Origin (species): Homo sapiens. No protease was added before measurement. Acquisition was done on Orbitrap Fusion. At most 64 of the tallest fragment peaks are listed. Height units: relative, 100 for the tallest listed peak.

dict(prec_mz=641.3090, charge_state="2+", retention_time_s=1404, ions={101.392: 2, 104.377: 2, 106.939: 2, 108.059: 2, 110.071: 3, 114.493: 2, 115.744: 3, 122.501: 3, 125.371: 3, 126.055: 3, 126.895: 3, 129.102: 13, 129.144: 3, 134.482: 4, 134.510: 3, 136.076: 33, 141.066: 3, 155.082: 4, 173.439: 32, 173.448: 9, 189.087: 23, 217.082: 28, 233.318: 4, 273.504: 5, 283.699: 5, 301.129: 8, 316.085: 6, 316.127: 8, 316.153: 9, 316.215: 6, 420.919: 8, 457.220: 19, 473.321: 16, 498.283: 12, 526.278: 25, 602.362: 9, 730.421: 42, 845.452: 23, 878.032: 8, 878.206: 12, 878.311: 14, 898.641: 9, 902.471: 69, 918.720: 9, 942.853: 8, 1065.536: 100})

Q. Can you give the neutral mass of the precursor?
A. The calculation (m/z − 1.00728) × 2 returns 1280.603 Da.

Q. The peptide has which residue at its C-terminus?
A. L/I, leucine or isoleucine.

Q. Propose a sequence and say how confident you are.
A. SEYGDQEGKRL
Confidence in the match: 0.99

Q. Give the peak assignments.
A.
* 136.076 = imm(Y)
* 189.087 = a2
* 217.082 = b2
* 473.321 = y4
* 602.362 = y5
* 730.421 = y6
* 845.452 = y7
* 902.471 = y8
* 1065.536 = y9

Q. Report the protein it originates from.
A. Exonuclease 1 (EXO1, Q9UQ84), residues 540 to 550.

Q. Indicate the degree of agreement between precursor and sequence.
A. The calculated m/z comes out at 641.3071, for an error of +2.9 ppm.

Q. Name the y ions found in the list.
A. y4, y5, y6, y7, y8 and y9.

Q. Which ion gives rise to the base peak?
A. The m/z 1065.536 peak is y9, meaning the last 9 residues (YGDQEGKRL), charge 1+.